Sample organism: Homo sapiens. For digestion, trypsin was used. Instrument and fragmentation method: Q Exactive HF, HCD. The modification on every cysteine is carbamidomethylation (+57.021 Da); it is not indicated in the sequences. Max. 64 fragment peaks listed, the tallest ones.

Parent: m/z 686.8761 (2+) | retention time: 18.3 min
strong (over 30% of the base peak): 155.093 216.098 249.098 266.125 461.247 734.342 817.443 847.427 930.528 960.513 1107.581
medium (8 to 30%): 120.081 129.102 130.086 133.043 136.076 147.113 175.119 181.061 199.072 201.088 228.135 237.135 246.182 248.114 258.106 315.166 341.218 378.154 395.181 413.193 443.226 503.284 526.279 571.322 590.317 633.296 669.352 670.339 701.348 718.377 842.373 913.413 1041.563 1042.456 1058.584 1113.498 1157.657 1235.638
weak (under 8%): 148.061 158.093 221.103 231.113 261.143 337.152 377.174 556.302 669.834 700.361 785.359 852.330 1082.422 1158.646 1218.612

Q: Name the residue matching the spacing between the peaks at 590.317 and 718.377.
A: The two peaks differ by 128.060; this matches glutamine (Q), residue mass 128.059.

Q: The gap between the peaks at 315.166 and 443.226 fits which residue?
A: Between the peaks lies a gap of 128.060, matching glutamine (Q), for which the residue mass is 128.059.

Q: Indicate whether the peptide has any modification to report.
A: No, none to report.

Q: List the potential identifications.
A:
  SQVQLVQSGAEVK - 99%

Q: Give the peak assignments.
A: 129.10 [y1-H2O], 130.09 [y1-NH3], 147.11 [y1], 199.07 [b2-NH3], 216.10 [b2], 246.18 [y2], 315.17 [b3], 341.22 [VQL internal], 443.23 [b4], 503.28 [y5], 590.32 [y6], 700.36 [y7-H2O], 701.35 [y7-NH3], 718.38 [y7], 817.44 [y8], 930.53 [y9], 1041.56 [y10-NH3], 1058.58 [y10], 1157.66 [y11]

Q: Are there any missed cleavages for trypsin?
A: No site was missed.